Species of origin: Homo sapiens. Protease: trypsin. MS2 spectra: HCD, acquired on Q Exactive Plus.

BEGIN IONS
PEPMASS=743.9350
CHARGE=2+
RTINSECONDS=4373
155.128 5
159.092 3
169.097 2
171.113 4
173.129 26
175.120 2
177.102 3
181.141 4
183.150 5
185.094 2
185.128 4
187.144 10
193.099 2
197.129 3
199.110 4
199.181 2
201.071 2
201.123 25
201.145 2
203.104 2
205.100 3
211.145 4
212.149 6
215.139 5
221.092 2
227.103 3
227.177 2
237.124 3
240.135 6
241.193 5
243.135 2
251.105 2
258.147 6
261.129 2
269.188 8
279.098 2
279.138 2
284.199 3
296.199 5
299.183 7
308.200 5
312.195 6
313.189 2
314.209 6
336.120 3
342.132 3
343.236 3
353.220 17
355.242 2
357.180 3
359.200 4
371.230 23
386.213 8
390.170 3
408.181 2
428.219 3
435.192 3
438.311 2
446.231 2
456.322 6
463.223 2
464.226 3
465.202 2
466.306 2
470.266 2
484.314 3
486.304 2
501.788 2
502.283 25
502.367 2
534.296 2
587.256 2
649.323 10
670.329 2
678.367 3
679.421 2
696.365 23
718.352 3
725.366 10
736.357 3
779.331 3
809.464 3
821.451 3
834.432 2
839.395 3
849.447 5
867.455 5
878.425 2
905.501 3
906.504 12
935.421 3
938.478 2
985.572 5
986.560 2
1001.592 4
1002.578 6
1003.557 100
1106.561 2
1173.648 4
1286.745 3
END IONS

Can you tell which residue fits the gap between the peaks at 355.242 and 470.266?
Difference 115.024, in line with aspartate (D) (residue mass 115.027).

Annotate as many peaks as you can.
{"y1 +K[Label:13C(6)15N(2)]": 155.128, "y3 +SI": 355.242, "y4 +D": 470.266, "y6 +PE": 696.365, "y8 +PL": 906.504, "y9 +P": 1003.557, "y9(2+)": 502.283, "y11 +GL": 1173.648, "y12 +L": 1286.745, "b2 +SI": 201.123, "b3 +L": 314.209, "b4 +G": 371.230, "b5 +L": 484.314, "b3-H2O": 296.199, "b4-H2O": 353.220, "b5-H2O": 466.306, "a2": 173.129, "a4": 343.236, "a5": 456.322, "internal-LG": 171.113, "internal-LP-CO": 183.150, "internal-PE-CO": 199.110, "internal-IL-CO": 199.181, "internal-LP": 211.145, "internal-PE": 227.103, "internal-IL": 227.177, "internal-ILG": 284.199, "internal-LPP": 308.200, "internal-PED": 342.132, "internal-PPLPE": 534.296, "internal-PPLPED": 649.323}

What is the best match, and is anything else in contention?
SILGLPPLPEDSIK[Label:13C(6)15N(2)], near certain

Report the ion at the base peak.
For m/z 1003.557, the assignment is y9: the last 9 residues (PPLPEDSIK), charge 1+.

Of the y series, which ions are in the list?
y1, y3, y4, y6, y8, y9, y11 and y12.

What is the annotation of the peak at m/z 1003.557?
Ion y9 is the peak at m/z 1003.557: the last 9 residues (PPLPEDSIK), charge 1+.